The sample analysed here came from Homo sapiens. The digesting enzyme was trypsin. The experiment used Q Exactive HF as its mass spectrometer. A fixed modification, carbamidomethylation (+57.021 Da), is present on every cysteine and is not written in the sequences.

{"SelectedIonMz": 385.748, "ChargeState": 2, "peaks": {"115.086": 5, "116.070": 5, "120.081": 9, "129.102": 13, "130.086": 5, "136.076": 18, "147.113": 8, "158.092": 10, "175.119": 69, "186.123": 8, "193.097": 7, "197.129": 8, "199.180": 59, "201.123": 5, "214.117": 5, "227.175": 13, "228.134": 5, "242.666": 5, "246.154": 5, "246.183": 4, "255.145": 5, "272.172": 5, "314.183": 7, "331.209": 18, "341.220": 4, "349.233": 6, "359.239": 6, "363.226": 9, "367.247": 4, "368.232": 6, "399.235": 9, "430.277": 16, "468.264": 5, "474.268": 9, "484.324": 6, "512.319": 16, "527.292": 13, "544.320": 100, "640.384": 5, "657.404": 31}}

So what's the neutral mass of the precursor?
769.481 Da, calculated as (m/z − 1.00728) × 2.

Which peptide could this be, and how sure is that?
LLNVGVR (0.99)

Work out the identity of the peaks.
- y1 +R, 175.119
- y3 +GV, 331.209
- y4 +V, 430.277
- y5 +N, 544.320
- y6 +L, 657.404
- b2 +LL, 227.175
- b3 +N, 341.220
- y1-NH3, 158.092
- y3-NH3, 314.183
- y5-NH3, 527.292
- y6-NH3, 640.384
- a2, 199.180
- internal NV-CO, 186.123
- internal NV, 214.117
- internal LN, 228.134

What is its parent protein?
Beta-1,4-galactosyltransferase 3 (B4GALT3, O60512), residues 174 to 180.

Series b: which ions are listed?
b2 and b3.

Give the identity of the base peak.
m/z: 544.320 | Ion: y5 | Description: the last 5 residues (NVGVR), charge 1+